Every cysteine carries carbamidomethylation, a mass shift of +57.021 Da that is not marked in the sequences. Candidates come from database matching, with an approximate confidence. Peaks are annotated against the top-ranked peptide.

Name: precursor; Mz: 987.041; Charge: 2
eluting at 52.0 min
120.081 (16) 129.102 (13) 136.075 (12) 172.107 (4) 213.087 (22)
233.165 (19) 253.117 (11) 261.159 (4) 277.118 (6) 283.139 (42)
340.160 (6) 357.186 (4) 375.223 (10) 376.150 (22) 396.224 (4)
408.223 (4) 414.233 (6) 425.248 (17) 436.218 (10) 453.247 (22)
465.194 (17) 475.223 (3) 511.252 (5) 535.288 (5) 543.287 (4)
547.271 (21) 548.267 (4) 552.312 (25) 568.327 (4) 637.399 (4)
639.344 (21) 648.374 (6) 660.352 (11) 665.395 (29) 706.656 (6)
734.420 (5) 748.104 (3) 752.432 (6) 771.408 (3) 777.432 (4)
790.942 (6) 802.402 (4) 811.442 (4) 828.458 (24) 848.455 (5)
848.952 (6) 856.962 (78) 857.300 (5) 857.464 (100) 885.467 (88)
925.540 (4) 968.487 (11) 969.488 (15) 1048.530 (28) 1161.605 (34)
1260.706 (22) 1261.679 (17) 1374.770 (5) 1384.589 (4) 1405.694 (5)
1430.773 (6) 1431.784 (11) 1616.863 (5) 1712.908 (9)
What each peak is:
y3 375.223
y5 547.271
y6 660.352
y8 885.467
y9 1048.530
y10 1161.605
y13 1430.773
y16 1712.908
y16++ 856.962
b2 261.159
b5 543.287
b9 925.540
y14-NH3++ 771.408
y16-NH3++ 848.455
a2 233.165
internal-PGQ 283.139
internal-PGQG 340.160
internal-LPGQ 396.224
internal-IGDK 414.233
internal-PGQGL 453.247
internal-PQIGD 511.252
internal-PGQGLV 552.312
internal-PQIGDK 639.344
imm(F) 120.081
imm(Y) 136.075
y16-NH3++ M+1 848.952
y16++ M+1 857.464
Candidate sequences:
  FLPGQGLVLYPQIGDKLD (secure)
Modified residues: none
Calculated mass: 1972.0670 Da
Intensity explained: 63%
Protein match: Ephrin-B2 (EFNB2, P52799)
Location: 42-59
Organism: Homo sapiens
Observed mass: 1972.067 Da
Order taken from the database: F1-L2, P3-Q5, G6-V8, P11-Q12, G14-D15, K16-D18

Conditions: The sample analysed here came from Homo sapiens. The method of fragmentation was HCD.